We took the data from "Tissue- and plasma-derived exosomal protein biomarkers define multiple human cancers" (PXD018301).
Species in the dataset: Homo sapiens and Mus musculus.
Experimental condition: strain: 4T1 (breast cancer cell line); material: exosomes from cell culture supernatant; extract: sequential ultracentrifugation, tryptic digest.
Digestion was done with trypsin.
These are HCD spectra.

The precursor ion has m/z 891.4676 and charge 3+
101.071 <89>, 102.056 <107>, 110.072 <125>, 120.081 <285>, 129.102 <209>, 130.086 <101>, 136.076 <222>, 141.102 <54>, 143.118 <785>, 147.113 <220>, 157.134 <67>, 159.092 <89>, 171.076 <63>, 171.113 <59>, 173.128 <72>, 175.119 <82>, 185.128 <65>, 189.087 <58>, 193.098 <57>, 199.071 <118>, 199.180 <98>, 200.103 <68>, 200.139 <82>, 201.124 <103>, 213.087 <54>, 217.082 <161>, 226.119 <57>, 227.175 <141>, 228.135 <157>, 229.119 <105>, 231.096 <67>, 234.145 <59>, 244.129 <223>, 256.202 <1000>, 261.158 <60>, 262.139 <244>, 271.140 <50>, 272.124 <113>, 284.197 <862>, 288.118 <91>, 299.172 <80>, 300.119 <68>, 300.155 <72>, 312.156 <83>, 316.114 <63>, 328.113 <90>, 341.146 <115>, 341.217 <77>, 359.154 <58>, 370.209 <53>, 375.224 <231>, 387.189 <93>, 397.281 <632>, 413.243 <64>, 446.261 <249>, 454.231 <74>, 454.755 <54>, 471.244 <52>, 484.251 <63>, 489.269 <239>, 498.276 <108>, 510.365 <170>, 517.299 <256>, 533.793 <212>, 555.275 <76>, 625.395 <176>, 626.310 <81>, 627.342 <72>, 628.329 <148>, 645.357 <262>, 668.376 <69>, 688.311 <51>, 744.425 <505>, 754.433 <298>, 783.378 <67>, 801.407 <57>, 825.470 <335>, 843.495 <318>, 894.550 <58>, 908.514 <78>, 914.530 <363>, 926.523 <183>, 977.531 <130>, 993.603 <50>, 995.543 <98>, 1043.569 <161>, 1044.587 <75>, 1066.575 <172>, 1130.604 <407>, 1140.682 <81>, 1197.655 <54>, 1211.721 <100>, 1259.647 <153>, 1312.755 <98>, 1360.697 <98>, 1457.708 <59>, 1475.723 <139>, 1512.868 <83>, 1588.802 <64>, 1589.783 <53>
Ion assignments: 147.113 = y(1), 262.139 = y(2), 375.224 = y(3), 446.261 = y(4), 517.299 = y(5), 645.357 = y(6), 744.425 = y(7), 843.495 = y(8), 914.530 = y(9), 1043.569 = y(10), 1130.604 = y(11), 1259.647 = y(12), 1360.697 = y(13), 1475.723 = y(14), 1588.802 = y(15), 171.113 = b(1), 284.197 = b(2), 397.281 = b(3), 510.365 = b(4), 625.395 = b(5), 754.433 = b(6), 825.470 = b(7), 926.523 = b(8), 129.102 = y(1)-H2O, 130.086 = y(1)-NH3, 244.129 = y(2)-H2O, 627.342 = y(6)-H2O, 628.329 = y(6)-NH3, 413.243 = y(8)-H2O 2+, 1457.708 = y(14)-H2O, 908.514 = b(8)-H2O, 995.543 = b(9)-H2O, 1066.575 = b(10)-H2O, 143.118 = a(1), 256.202 = a(2), 157.134 = int. AL-CO, 171.076 = int. TS-H2O, 185.128 = int. AL, 189.087 = int. TS, 199.071 = int. DT-H2O, 199.180 = int. LL-CO, 200.103 = int. QA, 200.139 = int. VQ-CO, 201.124 = int. LD-CO, 213.087 = int. TE-H2O, 217.082 = int. DT, 227.175 = int. LL, 228.135 = int. VQ, 229.119 = int. LD, 231.096 = int. TE, 271.140 = int. QAA, 288.118 = int. SEA, 299.172 = int. VQA, 300.155 = int. ALD, 316.114 = int. DEA, 370.209 = int. VQAA, 387.189 = int. SALD, 471.244 = int. LLDE, 101.071 = imm Q, 102.056 = imm E
Candidate sequences: {"[+57.0215]-ILLLDEATSALDTESEAVVQAALDK": "85%"}
Chemical formula: C115H194N28O44 | Intensity explained: 76%